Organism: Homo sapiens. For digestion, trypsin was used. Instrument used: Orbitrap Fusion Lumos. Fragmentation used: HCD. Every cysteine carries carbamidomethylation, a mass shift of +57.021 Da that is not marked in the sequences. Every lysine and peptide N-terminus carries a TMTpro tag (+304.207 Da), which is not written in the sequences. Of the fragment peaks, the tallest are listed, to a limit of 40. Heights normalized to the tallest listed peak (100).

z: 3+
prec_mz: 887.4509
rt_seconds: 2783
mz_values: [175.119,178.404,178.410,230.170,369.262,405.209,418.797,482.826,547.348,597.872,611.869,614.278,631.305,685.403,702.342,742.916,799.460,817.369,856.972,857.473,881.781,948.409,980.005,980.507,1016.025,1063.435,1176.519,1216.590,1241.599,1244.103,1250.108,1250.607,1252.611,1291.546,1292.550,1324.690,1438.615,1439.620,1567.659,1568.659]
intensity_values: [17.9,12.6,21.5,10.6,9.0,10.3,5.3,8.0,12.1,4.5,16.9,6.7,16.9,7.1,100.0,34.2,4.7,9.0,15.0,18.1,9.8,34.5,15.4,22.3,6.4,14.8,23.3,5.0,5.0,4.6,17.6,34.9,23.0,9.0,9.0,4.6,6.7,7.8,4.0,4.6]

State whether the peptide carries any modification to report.
The answer is no.

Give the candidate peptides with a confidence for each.
KVQEEFDIDMDAPETER [confident, 99%]

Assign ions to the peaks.
702.342 y6; 948.409 y8; 742.916 b7^2+; 1176.519 y10; 980.507 b11^2+ isotope; 857.473 b9^2+ isotope; 175.119 y1; 611.869 b5^2+; 631.305 y5; 980.005 b11^2+; 856.972 b9^2+; 1063.435 y9; 547.348 b4^2+; 405.209 y3; 881.781 precursor-NH3^3+; 369.262 b1^2+; 817.369 y7; 1291.546 y11; 1292.550 y11 isotope; 482.826 b3^2+; 1439.620 y12 isotope; 685.403 b6^2+; 1438.615 y12; 614.278 y5-NH3; 418.797 b2^2+; 799.460 b8^2+; 1568.659 y13 isotope; 1567.659 y13

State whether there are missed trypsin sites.
The peptide has 1, after K1.

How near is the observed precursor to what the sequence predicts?
Calculated m/z 887.4505 implies an error of +0.5 ppm.